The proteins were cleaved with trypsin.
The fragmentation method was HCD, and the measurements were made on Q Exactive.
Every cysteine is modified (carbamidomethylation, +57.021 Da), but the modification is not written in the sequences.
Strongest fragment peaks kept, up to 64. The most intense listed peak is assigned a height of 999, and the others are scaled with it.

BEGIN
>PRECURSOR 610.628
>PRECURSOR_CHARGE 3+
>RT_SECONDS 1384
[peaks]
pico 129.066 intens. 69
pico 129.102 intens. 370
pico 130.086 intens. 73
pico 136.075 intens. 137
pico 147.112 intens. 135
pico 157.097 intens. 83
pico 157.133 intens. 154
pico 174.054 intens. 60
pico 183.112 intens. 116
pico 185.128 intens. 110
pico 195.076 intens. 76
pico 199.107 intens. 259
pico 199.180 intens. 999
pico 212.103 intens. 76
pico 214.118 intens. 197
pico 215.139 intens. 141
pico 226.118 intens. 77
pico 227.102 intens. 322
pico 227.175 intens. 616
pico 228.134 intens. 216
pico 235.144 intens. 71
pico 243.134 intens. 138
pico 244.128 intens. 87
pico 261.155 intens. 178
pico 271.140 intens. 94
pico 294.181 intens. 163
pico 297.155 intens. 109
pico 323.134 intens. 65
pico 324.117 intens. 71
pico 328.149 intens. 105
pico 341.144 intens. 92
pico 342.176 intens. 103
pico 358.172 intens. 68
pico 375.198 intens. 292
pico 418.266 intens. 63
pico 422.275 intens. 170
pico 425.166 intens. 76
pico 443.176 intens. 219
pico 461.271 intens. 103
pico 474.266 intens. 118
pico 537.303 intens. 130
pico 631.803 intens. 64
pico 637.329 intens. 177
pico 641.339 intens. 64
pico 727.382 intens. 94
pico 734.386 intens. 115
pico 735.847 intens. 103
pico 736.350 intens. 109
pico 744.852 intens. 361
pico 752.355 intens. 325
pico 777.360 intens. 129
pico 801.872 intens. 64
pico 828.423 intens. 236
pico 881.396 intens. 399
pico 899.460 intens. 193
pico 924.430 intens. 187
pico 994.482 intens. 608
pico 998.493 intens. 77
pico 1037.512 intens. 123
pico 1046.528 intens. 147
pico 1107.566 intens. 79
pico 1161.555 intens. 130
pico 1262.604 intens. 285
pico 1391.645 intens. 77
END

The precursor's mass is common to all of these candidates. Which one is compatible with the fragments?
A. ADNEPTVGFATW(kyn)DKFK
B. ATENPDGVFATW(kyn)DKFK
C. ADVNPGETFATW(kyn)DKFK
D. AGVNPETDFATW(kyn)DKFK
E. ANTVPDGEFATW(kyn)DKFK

Answer D: AGVNPETDFATW(kyn)DKFK. How many b and y ions does each candidate match? 8 for A, 8 for B, 8 for C, 17 for D and 8 for E.

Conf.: highly likely
What each peak is: y1 = 147.112 | y2 = 294.181 | y3 = 422.275 | y4 = 537.303 | y5 = 727.382 | y6 = 828.423 | y7 = 899.460 | y8 = 1046.528 | y9 = 1161.555 | y10 = 1262.604 | y10²⁺ = 631.803 | y11 = 1391.645 | y12²⁺ = 744.852 | y13²⁺ = 801.872 | b2 = 129.066 | b3 = 228.134 | b4 = 342.176 | y1-H2O = 129.102 | y1-NH3 = 130.086 | y12-H2O²⁺ = 735.847 | internal GVN = 271.140 | internal NPE-H2O = 323.134 | internal PET = 328.149 | internal NPE = 341.144 | internal PETD = 443.176 | y12-H2O²⁺ M+1 = 736.350